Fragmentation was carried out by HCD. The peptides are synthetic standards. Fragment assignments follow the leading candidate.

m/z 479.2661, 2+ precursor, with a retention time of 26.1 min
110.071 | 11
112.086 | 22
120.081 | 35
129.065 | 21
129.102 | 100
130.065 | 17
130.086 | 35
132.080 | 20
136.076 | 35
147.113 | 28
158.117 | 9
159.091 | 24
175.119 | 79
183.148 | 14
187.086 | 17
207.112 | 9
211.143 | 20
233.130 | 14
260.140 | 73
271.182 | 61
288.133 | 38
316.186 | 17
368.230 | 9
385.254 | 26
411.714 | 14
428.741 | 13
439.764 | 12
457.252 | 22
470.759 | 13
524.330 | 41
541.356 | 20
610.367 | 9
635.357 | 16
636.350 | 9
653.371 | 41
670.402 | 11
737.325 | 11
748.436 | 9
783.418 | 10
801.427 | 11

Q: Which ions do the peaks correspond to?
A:
* 175.119 = y1 +R
* 385.254 = y3 +PL
* 541.356 = y4 +R
* 271.182 = y4^2
* 670.402 = y5 +E
* 428.741 = y6^2 +W
* 288.133 = b2 +TW
* 783.418 = b6
* 368.230 = y3-NH3
* 524.330 = y4-NH3
* 653.371 = y5-NH3
* 260.140 = a2
* 470.759 = precursor-NH3^2
* 183.148 = internal PL-CO
* 211.143 = internal PL
* 112.086 = imm R-NH3
* 159.091 = imm W

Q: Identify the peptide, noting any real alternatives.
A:
#1 TWERPLR: 98%